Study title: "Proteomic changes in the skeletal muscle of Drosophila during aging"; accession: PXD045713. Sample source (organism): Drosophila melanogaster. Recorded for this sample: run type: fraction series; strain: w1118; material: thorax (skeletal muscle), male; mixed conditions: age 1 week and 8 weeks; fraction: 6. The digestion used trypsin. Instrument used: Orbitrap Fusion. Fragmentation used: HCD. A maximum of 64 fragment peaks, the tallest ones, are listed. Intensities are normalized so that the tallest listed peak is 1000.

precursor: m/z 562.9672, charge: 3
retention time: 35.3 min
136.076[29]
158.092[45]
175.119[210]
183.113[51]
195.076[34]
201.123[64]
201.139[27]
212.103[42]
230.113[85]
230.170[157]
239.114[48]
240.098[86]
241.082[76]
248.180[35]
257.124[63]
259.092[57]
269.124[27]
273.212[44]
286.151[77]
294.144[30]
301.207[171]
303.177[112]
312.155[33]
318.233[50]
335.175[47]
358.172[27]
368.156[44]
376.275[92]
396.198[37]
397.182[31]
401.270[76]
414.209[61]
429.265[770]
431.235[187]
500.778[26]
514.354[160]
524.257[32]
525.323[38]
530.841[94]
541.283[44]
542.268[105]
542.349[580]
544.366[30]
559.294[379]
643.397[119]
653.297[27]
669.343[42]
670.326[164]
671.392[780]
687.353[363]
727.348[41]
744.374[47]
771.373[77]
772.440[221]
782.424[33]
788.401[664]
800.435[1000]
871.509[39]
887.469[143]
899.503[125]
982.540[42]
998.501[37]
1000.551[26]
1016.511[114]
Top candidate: (+229.16)-AQLEEVTQQQQR [90%]
Formula: C67[13C]4H120N21[15N]O25; Explained intensity: 89%; Bonds covered: 11 of 11; From protein: Protein lava lamp (lva, Q8MSS1); Neutral mass: 1685.880 Da; Residues the ladder does not order: none
Explained peaks: [(800.44, "b5"), (671.39, "b4"), (429.27, "b2"), (788.40, "y6"), (542.35, "b3"), (559.29, "y4"), (687.35, "y5"), (772.44, "a5"), (175.12, "y1"), (431.24, "y3"), (301.21, "b1"), (670.33, "y5-NH3"), (514.35, "a3"), (230.17, "tag ion"), (887.47, "y7"), (899.50, "b6"), (643.40, "a4"), (1016.51, "y8"), (303.18, "y2"), (542.27, "y4-NH3"), (230.11, "TQ internal"), (286.15, "y2-NH3"), (771.37, "y6-NH3"), (401.27, "a2"), (241.08, "EE-H2O internal"), (201.12, "VT internal"), (257.12, "QQ internal"), (414.21, "y3-NH3"), (259.09, "EE internal"), (183.11, "VT-H2O internal"), (158.09, "y1-NH3"), (541.28, "y4-H2O"), (273.21, "a1"), (212.10, "TQ-H2O internal"), (982.54, "b7-H2O"), (871.51, "a6"), (525.32, "b3-NH3"), (998.50, "y8-H2O"), (782.42, "b5-H2O"), (358.17, "TQQ internal"), (1000.55, "b7")]